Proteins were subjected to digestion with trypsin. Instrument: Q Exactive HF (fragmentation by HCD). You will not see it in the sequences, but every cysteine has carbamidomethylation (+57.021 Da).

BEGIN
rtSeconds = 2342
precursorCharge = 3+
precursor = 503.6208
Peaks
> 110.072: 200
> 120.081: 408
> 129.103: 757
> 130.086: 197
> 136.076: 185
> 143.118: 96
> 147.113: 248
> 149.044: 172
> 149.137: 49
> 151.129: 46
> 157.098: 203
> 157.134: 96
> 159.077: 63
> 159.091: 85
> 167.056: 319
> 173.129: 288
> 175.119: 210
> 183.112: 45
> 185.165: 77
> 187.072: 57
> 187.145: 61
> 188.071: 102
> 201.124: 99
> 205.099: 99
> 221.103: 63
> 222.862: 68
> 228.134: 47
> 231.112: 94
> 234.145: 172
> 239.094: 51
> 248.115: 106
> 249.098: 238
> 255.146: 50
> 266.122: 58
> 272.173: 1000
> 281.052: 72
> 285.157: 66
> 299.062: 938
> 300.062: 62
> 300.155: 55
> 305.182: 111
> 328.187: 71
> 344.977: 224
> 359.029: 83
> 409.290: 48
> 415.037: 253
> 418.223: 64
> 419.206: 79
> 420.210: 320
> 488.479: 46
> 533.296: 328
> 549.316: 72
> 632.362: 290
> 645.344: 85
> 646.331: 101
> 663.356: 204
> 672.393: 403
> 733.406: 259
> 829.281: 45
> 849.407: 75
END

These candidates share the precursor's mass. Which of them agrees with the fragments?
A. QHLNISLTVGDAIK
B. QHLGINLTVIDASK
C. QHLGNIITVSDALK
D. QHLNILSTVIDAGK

Best fit: B
Count of matched b and y ions: 2 for A, 10 for B, 6 for C and 2 for D.

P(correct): 99%
Peaks accounted for: 129.103 -> y1-H2O; 533.296 -> y5; 420.210 -> y4; 632.362 -> y6; 733.406 -> y7; 147.113 -> y1; 249.098 -> b2-NH3; 663.356 -> b6; 110.072 -> immonium H; 130.086 -> y1-NH3; 234.145 -> y2; 305.182 -> y3; 248.115 -> b2-H2O; 646.331 -> b6-NH3; 645.344 -> b6-H2O; 419.206 -> b4-NH3; 549.316 -> b5; 328.187 -> int. VID; 285.157 -> int. GIN; 418.223 -> b4-H2O; 266.122 -> b2; 300.155 -> int. IDA